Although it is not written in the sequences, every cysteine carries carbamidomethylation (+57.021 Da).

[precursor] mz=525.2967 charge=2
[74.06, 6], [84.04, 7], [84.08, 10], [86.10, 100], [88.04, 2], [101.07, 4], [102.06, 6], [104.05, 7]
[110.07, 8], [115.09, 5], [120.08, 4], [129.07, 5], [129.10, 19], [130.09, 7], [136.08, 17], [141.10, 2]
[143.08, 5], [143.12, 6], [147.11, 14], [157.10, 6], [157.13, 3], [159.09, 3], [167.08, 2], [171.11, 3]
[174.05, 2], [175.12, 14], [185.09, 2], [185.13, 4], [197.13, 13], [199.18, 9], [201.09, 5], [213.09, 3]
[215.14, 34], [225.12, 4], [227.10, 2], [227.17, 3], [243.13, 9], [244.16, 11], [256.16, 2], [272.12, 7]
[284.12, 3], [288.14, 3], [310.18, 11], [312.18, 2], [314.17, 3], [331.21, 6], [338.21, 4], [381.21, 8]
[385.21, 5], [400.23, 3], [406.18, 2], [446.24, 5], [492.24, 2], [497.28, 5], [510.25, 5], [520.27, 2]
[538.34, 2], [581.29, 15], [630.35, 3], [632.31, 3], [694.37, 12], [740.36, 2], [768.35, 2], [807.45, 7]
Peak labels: 147.11 -> y1 | 310.18 -> y2 | 381.21 -> y3 | 510.25 -> y4 | 581.29 -> y5 | 694.37 -> y6 | 807.45 -> y7 | 243.13 -> b2 | 129.10 -> y1-H2O | 130.09 -> y1-NH3 | 492.24 -> y4-H2O | 225.12 -> b2-H2O | 338.21 -> b3-H2O | 102.06 -> a1 | 215.14 -> a2 | 157.13 -> LA-CO internal | 185.13 -> LA internal | 199.18 -> II-CO internal | 201.09 -> AE internal | 227.17 -> II internal | 272.12 -> AEA internal | 314.17 -> LAE internal | 385.21 -> LAEA internal | 84.04 -> imm. E-H2O | 84.08 -> imm. K-NH3 | 86.10 -> imm. L/I | 136.08 -> imm. Y
Candidate: EIILAEAYK 99%
Modifications: none | Molecular formula: C49H80N10O15 | Calculated mass: 1048.5805 Da | Matched intensity: 68% | Species: Nitrospira moscoviensis | Neutral mass: 1048.579 Da

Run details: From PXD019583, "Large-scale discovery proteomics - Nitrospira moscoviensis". The sample was sourced from Nitrospira moscoviensis. Proteolysis was carried out with trypsin. The measurements were made on Q Exactive.